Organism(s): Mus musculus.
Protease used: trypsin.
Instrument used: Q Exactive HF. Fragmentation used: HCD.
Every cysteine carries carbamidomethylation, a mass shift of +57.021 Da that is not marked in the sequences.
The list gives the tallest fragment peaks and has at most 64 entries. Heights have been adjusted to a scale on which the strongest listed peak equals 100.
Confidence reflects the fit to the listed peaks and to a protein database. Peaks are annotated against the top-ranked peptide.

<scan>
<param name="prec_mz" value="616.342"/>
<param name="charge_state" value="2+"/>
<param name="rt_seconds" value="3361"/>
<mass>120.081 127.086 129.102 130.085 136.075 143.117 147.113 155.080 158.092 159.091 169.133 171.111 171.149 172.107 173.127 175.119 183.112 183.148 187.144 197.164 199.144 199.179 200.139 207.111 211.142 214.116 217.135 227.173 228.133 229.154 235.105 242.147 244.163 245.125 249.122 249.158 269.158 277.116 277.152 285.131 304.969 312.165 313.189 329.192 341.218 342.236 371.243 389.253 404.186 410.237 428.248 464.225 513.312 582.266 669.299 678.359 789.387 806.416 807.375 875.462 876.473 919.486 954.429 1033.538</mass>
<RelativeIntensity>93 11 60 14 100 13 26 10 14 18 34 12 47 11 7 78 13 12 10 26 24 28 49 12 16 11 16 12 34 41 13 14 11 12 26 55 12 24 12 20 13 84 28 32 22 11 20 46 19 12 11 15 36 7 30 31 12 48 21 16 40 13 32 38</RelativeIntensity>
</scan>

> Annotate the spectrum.
y1 175.119; y4 464.225; y6 678.359; y7 806.416; y8 919.486; y9 1033.538; b2 199.144; b3 313.189; y1-NH3 158.092; y2-NH3 245.125; y7-NH3 789.387; a2 171.149

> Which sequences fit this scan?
{"VVNIQTIAMSR": "99%"}